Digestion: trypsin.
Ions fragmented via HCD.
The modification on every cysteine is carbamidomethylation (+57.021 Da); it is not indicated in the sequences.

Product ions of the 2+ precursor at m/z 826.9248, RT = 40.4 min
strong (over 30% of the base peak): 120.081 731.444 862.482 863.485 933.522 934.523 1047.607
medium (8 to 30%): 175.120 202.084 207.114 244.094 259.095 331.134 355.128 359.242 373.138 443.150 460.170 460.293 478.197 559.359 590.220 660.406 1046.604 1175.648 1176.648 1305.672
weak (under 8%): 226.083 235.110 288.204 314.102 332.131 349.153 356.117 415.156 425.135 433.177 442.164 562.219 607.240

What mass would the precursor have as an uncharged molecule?
1651.835 Da, calculated as (m/z − 1.00728) × 2.

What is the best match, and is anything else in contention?
FSNEEIAMATVTALR (0.99)

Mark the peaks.
y1 175.120, y2 288.204, y3 359.242, y4 460.293, y5 559.359, y6 660.406, y7 731.444, y8 862.482, y9 933.522, y10 1046.604, y11 1175.648, b2 235.110, b3 349.153, b4 478.197, b5 607.240, b5-NH3 590.220, a2 207.114, internal-SN 202.084, internal-NE-H2O 226.083, internal-NE 244.094, internal-EE 259.095, internal-NEE-H2O 355.128, internal-NEE 373.138, internal-SNEE 460.170, imm(F) 120.081, y8 isotope 863.485, y9 isotope 934.523

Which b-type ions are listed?
b2, b3, b4 and b5.